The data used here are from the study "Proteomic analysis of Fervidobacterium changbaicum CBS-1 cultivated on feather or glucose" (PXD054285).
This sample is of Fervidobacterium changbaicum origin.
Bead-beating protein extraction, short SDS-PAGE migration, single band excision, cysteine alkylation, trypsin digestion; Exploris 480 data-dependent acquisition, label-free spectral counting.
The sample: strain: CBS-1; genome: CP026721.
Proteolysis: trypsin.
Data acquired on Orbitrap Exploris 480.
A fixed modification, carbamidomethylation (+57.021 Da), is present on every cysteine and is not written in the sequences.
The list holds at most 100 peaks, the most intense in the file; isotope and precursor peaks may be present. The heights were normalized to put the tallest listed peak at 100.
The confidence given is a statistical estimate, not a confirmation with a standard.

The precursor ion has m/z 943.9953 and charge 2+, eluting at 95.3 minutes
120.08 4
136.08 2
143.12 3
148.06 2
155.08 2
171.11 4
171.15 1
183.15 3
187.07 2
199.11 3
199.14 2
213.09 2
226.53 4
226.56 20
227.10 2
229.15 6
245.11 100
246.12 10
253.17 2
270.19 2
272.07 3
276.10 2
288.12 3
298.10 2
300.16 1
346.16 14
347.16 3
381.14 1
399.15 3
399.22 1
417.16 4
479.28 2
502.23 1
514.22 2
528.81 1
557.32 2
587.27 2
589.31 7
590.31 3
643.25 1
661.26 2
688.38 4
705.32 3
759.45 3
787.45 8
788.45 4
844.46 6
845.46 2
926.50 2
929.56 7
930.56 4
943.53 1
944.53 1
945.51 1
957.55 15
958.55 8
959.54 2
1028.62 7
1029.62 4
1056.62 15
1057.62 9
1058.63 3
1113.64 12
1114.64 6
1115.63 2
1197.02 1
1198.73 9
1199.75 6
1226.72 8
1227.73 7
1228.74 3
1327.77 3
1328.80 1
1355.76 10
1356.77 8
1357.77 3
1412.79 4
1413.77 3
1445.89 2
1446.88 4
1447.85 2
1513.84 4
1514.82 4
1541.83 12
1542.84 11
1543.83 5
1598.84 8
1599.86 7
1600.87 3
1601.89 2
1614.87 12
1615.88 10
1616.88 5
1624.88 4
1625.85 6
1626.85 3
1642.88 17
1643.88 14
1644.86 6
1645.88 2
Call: LRFGDVVGIVGIEGETPE [0.99]
Mods: none | Monoisotopic mass: 1885.9785 Da | Intensity explained: 76% | Cleavages seen: 14 of 17 | Precursor neutral mass: 1885.976 Da | Peptide ends: one end was not made by the enzyme | Residues whose order the peaks leave open: L1-R2, F3-D5
Fragment annotation: 148.06 is y1; 245.11 is y2; 346.16 is y3; 661.26 is y6; 270.19 is b2; 589.31 is b5; 688.38 is b6; 787.45 is b7; 844.46 is b8; 957.55 is b9; 479.28 is b9++; 1056.62 is b10; 528.81 is b10++; 1113.64 is b11; 557.32 is b11++; 1226.72 is b12; 1355.76 is b13; 1412.79 is b14; 1541.83 is b15; 1642.88 is b16; 227.10 is y2-H2O; 514.22 is y5-H2O; 643.25 is y6-H2O; 253.17 is b2-NH3; 1624.88 is b16-H2O; 1625.85 is b16-NH3; 759.45 is a7; 929.56 is a9; 1028.62 is a10; 1198.73 is a12; 1327.77 is a13; 1513.84 is a15; 143.12 is GI-CO internal; 171.11 is GI internal; 171.15 is VV-CO internal; 187.07 is EG internal; 199.11 is TP internal; 199.14 is VV internal; 288.12 is GET internal; 300.16 is GIE internal; 399.22 is VGIE internal; 417.16 is EGET internal; 120.08 is imm F; 246.12 is y2 13C; 347.16 is y3 13C; 590.31 is b5 13C; 788.45 is b7 13C; 845.46 is b8 13C; 930.56 is a9 13C; 958.55 is b9 13C; 959.54 is b9 13C2; 1029.62 is a10 13C; 1057.62 is b10 13C; 1058.63 is b10 13C2; 1114.64 is b11 13C; 1199.75 is a12 13C; 1227.73 is b12 13C; 1228.74 is b12 13C2; 1356.77 is b13 13C; 1357.77 is b13 13C2; 1542.84 is b15 13C; 1543.83 is b15 13C2; 1626.85 is b16-NH3 13C; 1643.88 is b16 13C